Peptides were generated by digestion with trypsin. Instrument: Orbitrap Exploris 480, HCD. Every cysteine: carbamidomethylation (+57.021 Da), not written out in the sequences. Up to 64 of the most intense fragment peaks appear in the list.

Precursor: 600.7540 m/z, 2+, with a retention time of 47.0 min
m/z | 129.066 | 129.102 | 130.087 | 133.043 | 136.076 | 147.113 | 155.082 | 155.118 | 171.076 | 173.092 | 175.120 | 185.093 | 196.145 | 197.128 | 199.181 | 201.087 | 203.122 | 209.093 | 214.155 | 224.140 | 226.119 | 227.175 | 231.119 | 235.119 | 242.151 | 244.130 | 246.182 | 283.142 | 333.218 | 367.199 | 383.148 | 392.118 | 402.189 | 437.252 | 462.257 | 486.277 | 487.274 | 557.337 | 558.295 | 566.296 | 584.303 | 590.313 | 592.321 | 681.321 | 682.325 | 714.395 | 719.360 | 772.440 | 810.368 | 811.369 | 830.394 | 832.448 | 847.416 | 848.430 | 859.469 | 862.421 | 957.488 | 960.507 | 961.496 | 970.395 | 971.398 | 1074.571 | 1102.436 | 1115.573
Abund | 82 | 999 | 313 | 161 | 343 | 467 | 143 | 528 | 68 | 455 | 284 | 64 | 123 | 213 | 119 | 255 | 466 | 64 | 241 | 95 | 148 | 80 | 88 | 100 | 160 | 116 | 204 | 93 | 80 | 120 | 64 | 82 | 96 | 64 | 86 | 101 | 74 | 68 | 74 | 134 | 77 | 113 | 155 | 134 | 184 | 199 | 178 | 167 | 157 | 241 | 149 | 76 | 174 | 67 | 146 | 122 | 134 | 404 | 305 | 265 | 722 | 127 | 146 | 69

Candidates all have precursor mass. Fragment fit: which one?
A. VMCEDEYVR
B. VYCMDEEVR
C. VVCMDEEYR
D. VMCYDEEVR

Best fit: A
b and y ions with a match: 7 for A, 1 for B, 1 for C and 4 for D.

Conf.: 99%
Fragment annotation: 203.122 = a2; 136.076 = imm Y; 175.120 = y1; 970.395 = y7; 133.043 = imm C(cam); 810.368 = y6; 681.321 = y5; 566.296 = y4; 231.119 = b2; 437.252 = y3